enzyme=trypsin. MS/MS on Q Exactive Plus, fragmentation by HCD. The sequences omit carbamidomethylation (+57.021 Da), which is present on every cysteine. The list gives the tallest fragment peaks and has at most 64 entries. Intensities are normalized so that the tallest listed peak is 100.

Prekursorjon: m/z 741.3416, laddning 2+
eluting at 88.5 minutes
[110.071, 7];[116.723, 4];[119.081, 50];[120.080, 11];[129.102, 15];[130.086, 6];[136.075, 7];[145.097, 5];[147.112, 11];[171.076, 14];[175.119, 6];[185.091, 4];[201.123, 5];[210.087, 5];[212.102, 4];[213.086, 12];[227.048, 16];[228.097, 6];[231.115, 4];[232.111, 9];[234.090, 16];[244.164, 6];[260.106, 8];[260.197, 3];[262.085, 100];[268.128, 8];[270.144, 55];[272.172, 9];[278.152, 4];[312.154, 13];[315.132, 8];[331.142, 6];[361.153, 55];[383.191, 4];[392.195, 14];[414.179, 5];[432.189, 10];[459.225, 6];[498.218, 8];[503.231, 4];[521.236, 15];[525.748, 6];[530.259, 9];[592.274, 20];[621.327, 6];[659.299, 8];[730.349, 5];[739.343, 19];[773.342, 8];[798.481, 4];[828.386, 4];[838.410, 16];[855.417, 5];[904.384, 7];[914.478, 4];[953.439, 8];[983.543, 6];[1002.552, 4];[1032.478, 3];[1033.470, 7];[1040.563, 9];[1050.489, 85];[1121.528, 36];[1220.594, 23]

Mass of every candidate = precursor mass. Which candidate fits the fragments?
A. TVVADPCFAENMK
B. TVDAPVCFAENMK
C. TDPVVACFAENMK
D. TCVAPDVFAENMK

D fits best.

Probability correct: 99%
Explained peaks:
- Imm-F, 120.080
- y1-H2O, 129.102
- y1-NH3, 130.086
- y1, 147.112
- PD-CO internal, 185.091
- PD internal, 213.086
- CV-CO internal, 232.111
- a2, 234.090
- CV internal, 260.106
- b2, 262.085
- y2, 278.152
- PDV internal, 312.154
- CVA internal, 331.142
- b3, 361.153
- VAPD internal, 383.191
- y3, 392.195
- b4-H2O, 414.179
- b4, 432.189
- PDVF internal, 459.225
- y4-H2O, 503.231
- y4, 521.236
- y9²⁺, 525.748
- PDVFA internal, 530.259
- y5, 592.274
- PDVFAE internal, 659.299
- y6, 739.343
- y7, 838.410
- y8, 953.439
- y9-H2O, 1032.478
- y9-NH3, 1033.470
- y9, 1050.489
- y10, 1121.528
- y11, 1220.594